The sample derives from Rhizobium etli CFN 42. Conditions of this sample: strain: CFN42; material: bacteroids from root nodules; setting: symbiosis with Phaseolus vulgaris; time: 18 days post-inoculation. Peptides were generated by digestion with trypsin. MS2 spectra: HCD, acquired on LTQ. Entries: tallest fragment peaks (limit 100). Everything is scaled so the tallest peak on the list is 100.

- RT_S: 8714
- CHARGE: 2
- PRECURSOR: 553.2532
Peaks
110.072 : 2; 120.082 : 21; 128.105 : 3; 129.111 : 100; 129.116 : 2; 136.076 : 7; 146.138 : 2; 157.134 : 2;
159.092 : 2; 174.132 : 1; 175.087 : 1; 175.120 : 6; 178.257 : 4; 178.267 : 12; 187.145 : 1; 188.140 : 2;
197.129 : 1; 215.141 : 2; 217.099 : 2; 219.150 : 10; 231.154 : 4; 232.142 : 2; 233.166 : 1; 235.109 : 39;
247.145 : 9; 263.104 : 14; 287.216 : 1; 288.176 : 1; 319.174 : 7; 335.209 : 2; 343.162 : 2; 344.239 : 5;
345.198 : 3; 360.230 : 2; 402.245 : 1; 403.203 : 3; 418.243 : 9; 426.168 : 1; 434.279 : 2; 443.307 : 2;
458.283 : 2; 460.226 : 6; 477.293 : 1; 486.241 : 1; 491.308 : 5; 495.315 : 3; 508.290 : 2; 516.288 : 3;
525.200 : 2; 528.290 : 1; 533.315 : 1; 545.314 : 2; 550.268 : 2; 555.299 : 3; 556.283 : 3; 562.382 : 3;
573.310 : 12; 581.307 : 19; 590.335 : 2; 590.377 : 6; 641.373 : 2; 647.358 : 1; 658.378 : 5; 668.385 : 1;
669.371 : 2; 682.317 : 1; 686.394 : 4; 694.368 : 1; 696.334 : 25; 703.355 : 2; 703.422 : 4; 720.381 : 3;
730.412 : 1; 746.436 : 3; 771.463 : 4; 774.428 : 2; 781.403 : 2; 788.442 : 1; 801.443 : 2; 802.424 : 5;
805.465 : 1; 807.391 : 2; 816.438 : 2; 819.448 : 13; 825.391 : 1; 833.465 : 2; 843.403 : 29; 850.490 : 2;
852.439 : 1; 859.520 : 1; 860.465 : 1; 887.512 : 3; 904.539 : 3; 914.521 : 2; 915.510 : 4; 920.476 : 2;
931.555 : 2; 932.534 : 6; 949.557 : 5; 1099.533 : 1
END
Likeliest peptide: DFFDYVSGR (confident, 99%)
Chemical formula: C51H68N12O16; Theoretical neutral mass: 1104.4876 Da; Error: +3.8 ppm; Matched intensity: 35%; Protein match: Cystathionine gamma-synthase protein (mdeAf, Q2JZS3); Position in protein: 56-64; Taxon: Rhizobium etli
Identified fragments: 120.082 is imm. F; 129.116 is imm. R; 136.076 is imm. Y; 175.120 is y1; 232.142 is y2; 235.109 is a2; 263.104 is b2; 319.174 is y3; 418.243 is y4; 426.168 is int FDY; 525.200 is b4; 581.307 is y5; 696.334 is y6; 825.391 is y7-H2O; 843.403 is y7